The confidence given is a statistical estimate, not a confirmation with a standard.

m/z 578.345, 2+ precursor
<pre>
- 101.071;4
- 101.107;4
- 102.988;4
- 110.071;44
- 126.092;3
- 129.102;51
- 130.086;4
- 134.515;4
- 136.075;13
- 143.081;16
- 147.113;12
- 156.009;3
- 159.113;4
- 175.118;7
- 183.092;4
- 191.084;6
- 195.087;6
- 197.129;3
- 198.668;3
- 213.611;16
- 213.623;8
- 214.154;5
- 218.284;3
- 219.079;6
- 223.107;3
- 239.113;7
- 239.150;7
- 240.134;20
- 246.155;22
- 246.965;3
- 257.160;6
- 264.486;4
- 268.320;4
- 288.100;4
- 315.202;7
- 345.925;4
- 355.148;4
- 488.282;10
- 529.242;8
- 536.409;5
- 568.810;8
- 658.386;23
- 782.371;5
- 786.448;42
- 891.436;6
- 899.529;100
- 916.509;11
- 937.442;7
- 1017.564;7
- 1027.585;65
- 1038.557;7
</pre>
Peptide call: KQIQK(+42.01)LEAR - 0.50; KQLQK(+42.01)LEAR - 0.50
The I/L forms fit the peaks equally well.
Observed mass: 1154.675 Da
Interpreted peaks under the best match: 175.118 y1 | 246.155 y2 | 488.282 y4 | 658.386 y5 | 786.448 y6 | 899.529 y7 | 1027.585 y8 | 257.160 b2 | 239.150 b2-H2O | 240.134 b2-NH3 | 101.107 a1 | 101.071 immonium Q | 126.092 immonium K(ac)-NH3

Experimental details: Taxonomy: Mus musculus. Digestion enzyme: trypsin. Spectrometer: Q Exactive.